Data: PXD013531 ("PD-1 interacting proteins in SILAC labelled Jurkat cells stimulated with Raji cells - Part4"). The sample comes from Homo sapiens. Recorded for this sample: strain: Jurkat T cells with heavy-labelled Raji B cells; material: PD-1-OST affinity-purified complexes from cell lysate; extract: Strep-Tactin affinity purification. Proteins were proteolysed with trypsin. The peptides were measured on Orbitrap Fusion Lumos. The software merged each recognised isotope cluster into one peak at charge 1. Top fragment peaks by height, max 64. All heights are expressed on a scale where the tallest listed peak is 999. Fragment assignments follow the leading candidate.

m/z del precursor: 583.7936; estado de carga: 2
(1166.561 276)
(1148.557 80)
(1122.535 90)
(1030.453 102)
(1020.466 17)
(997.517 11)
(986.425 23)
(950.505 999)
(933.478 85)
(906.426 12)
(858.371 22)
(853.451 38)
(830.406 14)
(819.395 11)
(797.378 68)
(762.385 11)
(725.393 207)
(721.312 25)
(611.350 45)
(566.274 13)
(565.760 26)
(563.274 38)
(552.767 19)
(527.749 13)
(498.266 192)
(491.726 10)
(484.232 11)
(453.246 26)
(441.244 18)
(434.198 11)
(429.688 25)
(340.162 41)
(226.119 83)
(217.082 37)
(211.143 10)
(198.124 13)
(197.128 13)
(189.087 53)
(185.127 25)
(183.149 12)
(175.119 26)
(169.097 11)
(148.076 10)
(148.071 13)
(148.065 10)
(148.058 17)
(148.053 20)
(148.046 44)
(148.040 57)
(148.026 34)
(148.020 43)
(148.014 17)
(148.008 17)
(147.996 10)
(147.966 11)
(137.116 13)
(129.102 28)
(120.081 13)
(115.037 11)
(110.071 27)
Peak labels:
185.127 → y1+ +R[Label:13C(6)15N(4)]
441.244 → y5+
498.266 → y6+ +G
611.350 → y7+ +L
725.393 → y8+ +N
853.451 → y9+ +Q
950.505 → y10+ +P
217.082 → b2+ +SE
933.478 → y10-NH3+
189.087 → a2+
198.124 → int. PQ-CO
226.119 → int. PQ
340.162 → int. PQN
453.246 → int. PQNL
Suggested sequence: SEPQNLGGAAGR[Label:13C(6)15N(4)]
Posterior probability: 99%
Elemental formula: C40[13C]6H77N13[15N]4O18
Share of listed intensity explained: 57%
Cleavages seen: 7 of 11
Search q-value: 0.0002
Taxon: Homo sapiens
Neutral mass: 1165.573 Da